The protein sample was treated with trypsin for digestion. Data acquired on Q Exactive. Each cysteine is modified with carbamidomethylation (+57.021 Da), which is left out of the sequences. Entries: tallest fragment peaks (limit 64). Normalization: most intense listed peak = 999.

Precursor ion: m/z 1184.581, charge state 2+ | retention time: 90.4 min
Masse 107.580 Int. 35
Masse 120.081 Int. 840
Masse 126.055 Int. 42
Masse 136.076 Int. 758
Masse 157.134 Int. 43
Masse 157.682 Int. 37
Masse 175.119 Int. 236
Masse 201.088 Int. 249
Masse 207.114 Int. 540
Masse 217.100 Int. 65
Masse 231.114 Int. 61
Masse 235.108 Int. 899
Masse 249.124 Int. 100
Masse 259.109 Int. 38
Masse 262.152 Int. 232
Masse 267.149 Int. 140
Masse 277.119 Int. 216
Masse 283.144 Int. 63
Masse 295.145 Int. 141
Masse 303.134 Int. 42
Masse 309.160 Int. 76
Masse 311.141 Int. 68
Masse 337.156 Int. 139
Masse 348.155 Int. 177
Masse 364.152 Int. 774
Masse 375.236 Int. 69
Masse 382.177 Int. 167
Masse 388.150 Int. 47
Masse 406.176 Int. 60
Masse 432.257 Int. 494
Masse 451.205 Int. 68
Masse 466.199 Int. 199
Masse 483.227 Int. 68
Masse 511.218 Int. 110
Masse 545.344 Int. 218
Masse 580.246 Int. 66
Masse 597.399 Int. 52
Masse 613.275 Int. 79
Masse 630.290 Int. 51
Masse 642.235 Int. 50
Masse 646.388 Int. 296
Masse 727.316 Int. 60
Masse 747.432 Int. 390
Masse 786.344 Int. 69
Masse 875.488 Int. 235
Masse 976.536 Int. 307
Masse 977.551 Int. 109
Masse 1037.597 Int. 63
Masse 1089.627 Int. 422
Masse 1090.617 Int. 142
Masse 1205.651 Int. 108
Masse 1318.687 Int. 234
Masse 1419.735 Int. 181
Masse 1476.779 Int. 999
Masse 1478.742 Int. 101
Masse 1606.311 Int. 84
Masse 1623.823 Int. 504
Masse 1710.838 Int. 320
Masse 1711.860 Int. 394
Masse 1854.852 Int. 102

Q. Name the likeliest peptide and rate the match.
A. YAEFFSFGTNDLTQTTLGLSR
Confidence in the match: confident

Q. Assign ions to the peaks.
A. 120.081 (imm(F)); 136.076 (imm(Y)); 175.119 (y1); 201.088 (int(AE)); 207.114 (a2); 217.100 (b2-18); 235.108 (b2); 249.124 (int(EF-28)); 259.109 (int(EF-18)); 262.152 (y2); 267.149 (int(FF-28)); 277.119 (int(EF)); 295.145 (int(FF)); 348.155 (int(AEF)); 364.152 (b3); 375.236 (y3); 382.177 (int(FFS)); 432.257 (y4); 483.227 (a4); 511.218 (b4); 545.344 (y5); 646.388 (y6); 727.316 (b6-18); 747.432 (y7); 875.488 (y8); 976.536 (y9); 1089.627 (y10); 1318.687 (y12); 1419.735 (y13); 1476.779 (y14); 1623.823 (y15); 1710.838 (y16)

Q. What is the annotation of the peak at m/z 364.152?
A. m/z 364.152 represents b3, namely the first 3 residues (YAE), charge 1+.